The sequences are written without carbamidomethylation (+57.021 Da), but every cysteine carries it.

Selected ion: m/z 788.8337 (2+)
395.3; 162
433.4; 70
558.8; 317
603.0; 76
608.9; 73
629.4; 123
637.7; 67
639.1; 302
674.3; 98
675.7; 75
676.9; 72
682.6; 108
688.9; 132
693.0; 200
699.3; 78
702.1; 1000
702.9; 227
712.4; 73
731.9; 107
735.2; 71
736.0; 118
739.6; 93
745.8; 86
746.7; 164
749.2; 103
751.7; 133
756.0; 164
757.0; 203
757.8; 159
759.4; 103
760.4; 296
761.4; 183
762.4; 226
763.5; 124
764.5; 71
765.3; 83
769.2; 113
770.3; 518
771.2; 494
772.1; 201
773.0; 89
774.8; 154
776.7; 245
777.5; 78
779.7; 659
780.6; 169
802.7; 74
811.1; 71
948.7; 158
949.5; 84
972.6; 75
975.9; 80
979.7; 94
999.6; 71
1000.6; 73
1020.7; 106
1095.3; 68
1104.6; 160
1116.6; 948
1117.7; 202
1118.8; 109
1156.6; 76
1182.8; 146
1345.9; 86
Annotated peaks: 395.3 is y3 +YGR | 776.7 is y6 +M[Oxidation]AY | 1116.6 is y10 | 639.1 is y11++ +C | 682.6 is y12++ +S | 1182.8 is b12 | 433.4 is a5 | 629.4 is b7 or y5 | 948.7 is y8 or b10 | 1345.9 is b13 or y12-H2O | 779.7 is parent-H2O++ | 1117.7 is y10 iso1
Candidate: GGVSCPAGDM[Oxidation]AYYGR
Probability correct: 0.99
Mods: oxidation on M10
Theoretical neutral mass: 1575.6446 Da
Intensity explained: 29%
Bond coverage: 5 of 14
Observed mass: 1575.653 Da

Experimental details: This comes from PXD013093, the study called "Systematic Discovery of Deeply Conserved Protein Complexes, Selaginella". The sample is from Selaginella moellendorffii. Conditions of this sample: run type: fraction series; material: green tissue; extract: native protein extract, size exclusion chromatography; fraction: SEC fraction 30. Cleaved with trypsin. Which instrument? Orbitrap Fusion Lumos. Expect fragment mass errors of up to 0.5 m/z.